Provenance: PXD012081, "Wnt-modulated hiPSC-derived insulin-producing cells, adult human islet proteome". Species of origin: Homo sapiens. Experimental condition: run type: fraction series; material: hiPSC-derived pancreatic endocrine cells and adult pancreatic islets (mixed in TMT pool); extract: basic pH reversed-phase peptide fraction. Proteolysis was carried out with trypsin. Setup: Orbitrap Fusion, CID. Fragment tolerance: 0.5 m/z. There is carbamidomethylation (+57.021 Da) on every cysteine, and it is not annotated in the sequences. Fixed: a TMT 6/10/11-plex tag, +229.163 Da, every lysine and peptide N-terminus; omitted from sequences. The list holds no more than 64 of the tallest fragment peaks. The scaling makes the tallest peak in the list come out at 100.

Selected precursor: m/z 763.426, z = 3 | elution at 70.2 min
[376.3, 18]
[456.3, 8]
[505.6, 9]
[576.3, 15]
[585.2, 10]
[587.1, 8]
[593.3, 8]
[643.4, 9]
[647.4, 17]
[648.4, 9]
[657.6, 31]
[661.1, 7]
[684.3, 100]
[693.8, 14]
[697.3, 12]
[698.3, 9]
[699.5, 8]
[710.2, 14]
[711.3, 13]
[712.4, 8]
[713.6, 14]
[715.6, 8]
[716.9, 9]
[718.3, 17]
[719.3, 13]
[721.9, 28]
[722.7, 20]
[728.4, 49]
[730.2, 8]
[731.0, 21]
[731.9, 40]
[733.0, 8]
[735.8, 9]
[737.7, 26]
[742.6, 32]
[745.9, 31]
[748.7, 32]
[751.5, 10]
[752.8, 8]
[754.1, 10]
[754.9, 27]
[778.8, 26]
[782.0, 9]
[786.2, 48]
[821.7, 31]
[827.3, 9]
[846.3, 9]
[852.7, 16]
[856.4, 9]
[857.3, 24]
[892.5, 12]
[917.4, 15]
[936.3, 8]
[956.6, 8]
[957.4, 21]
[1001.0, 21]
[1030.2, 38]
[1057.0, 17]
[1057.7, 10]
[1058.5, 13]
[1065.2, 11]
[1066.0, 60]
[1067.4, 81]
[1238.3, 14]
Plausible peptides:
#1 PEEIEKEEQAAAEK: very high
Modifications: only the fixed ones; Share of listed intensity explained: 30%; Bonds covered: 11 of 13; Specificity: one end was not made by the enzyme; Residues whose order the peaks leave open: P1-E2, I4-E5
Assigned peaks:
- y1, 376.3
- b2, 456.3
- y3, 576.3
- b3, 585.2
- b6++, 593.3
- y4, 647.4
- b7++, 657.6
- y5, 718.3
- b8++, 721.9
- y9++, 731.9
- b9++, 786.2
- b10++, 821.7
- b5, 827.3
- y6, 846.3
- y11++, 852.7
- b11++, 857.3
- b12++, 892.5
- y12++, 917.4
- b13++ or y7-H2O, 957.4